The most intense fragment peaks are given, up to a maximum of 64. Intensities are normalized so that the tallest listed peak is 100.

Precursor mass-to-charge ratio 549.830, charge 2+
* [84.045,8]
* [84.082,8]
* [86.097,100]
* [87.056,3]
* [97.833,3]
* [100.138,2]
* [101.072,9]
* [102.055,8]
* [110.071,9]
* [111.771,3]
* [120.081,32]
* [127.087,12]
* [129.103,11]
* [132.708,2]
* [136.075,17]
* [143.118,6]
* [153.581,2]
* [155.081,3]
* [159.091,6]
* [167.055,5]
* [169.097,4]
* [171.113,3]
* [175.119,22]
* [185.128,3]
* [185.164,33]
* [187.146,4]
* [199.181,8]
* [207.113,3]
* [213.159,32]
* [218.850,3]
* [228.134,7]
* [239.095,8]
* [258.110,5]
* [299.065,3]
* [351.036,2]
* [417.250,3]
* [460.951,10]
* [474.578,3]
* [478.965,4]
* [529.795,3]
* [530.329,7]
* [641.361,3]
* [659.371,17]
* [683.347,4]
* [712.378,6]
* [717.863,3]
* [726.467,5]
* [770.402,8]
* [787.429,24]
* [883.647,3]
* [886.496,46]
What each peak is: {"175.119": "y1+", "530.329": "y4+", "659.371": "y5+", "787.429": "y6+", "886.496": "y7+", "213.159": "b2+", "641.361": "y5-H2O+", "770.402": "y6-NH3+", "185.164": "a2+", "228.134": "internal VQ", "258.110": "internal QE", "84.045": "imm E-H2O", "86.097": "imm L/I", "101.072": "imm Q", "102.055": "imm E"}
Likeliest peptide: LVVQEILER [99%]
Calculated mass: 1097.6445 Da
Explained intensity: 61%
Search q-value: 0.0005
Protein: Shikimate kinase (aroK, P34003)
Order taken from the database: L1-V2, I6-E8

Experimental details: Derived from Pseudomonas aeruginosa BWHPSA046. Target proteins of the cyclophostin/cyclipostin analog inhibitor probe CyC32yne were captured from a total lysate of Pseudomonas aeruginosa PAO1 by click-chemistry activity-based protein profiling. Probe-treated lysate was compared with a DMSO control lysate by label-free proteomics. Lysate (1 mg/mL) incubated with CyC32yne 200 µM or DMSO overnight; click reaction with desthiobiotin-PEG3-azide; acetone precipitation; streptavidin enrichment; in-gel trypsin digestion; nanoLC-MS/MS on Q Exactive Plus (HCD). The sample: strain: PAO1; material: total cell lysate; extract: streptavidin enrichment of desthiobiotin-clicked proteins. Protein digestion was performed with trypsin. MS used: Q Exactive Plus. Where isotope peaks gave a fragment's charge, it was converted to its singly charged m/z.